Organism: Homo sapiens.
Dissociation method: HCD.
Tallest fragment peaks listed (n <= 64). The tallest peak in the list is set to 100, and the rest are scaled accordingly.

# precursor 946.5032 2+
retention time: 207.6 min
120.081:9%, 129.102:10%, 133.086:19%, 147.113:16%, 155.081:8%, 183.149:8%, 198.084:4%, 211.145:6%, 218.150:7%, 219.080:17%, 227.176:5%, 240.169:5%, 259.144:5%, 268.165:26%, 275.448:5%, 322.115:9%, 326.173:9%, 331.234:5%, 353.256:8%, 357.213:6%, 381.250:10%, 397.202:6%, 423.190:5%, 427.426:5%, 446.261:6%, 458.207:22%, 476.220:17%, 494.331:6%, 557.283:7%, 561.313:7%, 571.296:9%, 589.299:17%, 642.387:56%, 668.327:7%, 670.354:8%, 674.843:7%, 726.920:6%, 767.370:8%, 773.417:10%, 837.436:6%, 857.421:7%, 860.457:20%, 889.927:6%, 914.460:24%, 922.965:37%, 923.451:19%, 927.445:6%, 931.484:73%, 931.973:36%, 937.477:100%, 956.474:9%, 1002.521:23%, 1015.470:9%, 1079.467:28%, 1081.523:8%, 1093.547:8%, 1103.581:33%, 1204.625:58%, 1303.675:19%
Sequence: SMISGLVTTAASMPVDIAK, 99%
Modified residues: none; Monoisotopic mass: 1890.9795 Da; Observed mass: 1890.992 Da; Order not shown by the fragments: S1-M2, I3-G5, P14-V15
Peak identities:
| m/z | ion |
|---|---|
| 147.113 | y1 |
| 218.150 | y2 |
| 331.234 | y3 |
| 446.261 | y4 |
| 642.387 | y6 |
| 773.417 | y7 |
| 860.457 | y8 |
| 931.484 | y9 |
| 1002.521 | y10 |
| 1103.581 | y11 |
| 1204.625 | y12 |
| 1303.675 | y13 |
| 219.080 | b2 |
| 476.220 | b5 |
| 589.299 | b6 |
| 129.102 | y1-H2O |
| 914.460 | y9-NH3 |
| 458.207 | b5-H2O |
| 571.296 | b6-H2O |
| 670.354 | b7-H2O |
| 937.477 | precursor-H2O^2 |
| 357.213 | internal SGLV |